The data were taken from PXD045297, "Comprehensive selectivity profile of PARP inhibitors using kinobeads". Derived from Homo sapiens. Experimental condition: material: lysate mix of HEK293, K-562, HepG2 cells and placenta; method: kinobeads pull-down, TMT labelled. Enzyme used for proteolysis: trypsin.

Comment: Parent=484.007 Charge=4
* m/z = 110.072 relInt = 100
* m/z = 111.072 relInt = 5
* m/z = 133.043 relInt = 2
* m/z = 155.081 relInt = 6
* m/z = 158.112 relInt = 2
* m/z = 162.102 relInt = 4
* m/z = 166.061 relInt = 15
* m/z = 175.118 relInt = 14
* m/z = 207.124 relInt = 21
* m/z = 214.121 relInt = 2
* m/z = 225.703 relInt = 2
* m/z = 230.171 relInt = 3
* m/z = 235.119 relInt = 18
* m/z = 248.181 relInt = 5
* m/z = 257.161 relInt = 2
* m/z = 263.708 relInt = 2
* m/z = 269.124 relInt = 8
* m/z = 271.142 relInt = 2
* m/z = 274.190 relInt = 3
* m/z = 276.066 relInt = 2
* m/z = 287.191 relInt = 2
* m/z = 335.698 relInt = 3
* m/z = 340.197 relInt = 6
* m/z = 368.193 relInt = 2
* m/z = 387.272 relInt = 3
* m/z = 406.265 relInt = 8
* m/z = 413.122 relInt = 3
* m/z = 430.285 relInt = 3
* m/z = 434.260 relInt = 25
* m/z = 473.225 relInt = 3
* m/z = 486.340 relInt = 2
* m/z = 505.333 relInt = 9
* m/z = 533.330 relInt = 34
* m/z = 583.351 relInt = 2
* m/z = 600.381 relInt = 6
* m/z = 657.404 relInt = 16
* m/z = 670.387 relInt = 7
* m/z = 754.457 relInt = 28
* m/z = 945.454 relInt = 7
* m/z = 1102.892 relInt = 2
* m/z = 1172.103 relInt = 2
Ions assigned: 110.072 (Imm-H), 133.043 (Imm-C(cam)), 155.081 (int. PG), 175.118 (y1), 207.124 (int. PH-28), 230.171 (cleaved tag), 235.119 (int. PH), 257.161 (y2-17), 269.124 (int. PGN), 271.142 (int. GNV), 274.190 (y2), 276.066 (int. C[Carbamidomethyl]D), 287.191 (b1), 335.698 (b4^2+), 368.193 (int. PGNV), 387.272 (y3), 406.265 (a2), 413.122 (int. HC[Carbamidomethyl]D), 434.260 (b2), 473.225 (b6^2+), 486.340 (y4), 505.333 (a3), 533.330 (b3), 583.351 (y5-17), 600.381 (y5), 657.404 (y6), 670.387 (b4), 754.457 (y7), 945.454 (b6)
Peptide: [TMT6plex]-GFVHC[Carbamidomethyl]DPHPGNVLVR
Match confidence: firm
Molecular formula: C83[13C]4H134N25[15N]O22S | Theoretical neutral mass: 1931.9991 Da | Share of listed intensity explained: 88% | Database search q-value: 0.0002 | Source protein: AarF domain-containing protein kinase 1 (ADCK1, Q86TW2) | Taxon: Homo sapiens | Observed mass: 1931.999 Da | Specificity: one end was not made by the enzyme